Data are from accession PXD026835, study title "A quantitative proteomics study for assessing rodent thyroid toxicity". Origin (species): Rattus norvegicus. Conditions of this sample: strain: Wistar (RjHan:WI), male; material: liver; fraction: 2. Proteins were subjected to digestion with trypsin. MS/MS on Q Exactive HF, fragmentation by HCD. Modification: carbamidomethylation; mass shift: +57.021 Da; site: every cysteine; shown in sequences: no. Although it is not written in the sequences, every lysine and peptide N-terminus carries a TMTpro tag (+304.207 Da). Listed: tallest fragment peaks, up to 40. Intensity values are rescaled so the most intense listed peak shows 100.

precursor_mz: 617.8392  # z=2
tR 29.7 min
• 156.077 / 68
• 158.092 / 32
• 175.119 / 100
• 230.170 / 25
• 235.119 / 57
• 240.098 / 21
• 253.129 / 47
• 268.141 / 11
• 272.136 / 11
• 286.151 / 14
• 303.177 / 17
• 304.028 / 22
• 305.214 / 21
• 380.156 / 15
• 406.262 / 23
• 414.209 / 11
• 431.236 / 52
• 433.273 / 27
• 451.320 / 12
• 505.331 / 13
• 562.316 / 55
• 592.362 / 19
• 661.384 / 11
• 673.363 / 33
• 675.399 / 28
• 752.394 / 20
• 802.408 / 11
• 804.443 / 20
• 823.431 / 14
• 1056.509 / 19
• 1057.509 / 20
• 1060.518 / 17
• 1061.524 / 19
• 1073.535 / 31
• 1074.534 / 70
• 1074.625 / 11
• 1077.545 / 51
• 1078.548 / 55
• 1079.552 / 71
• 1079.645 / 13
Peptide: QELEQQR
Probability correct: 99%
Other possibilities: n/a
Mods: only the fixed ones
Calculated mass: 1233.6638 Da
Stretches of unproven order: none
Peak labels: 175.119 (y1), 303.177 (y2), 431.236 (y3), 673.363 (y5), 802.408 (y6), 433.273 (b1), 562.316 (b2), 675.399 (b3), 804.443 (b4), 158.092 (y1-NH3), 286.151 (y2-NH3), 414.209 (y3-NH3), 305.214 (intact tag)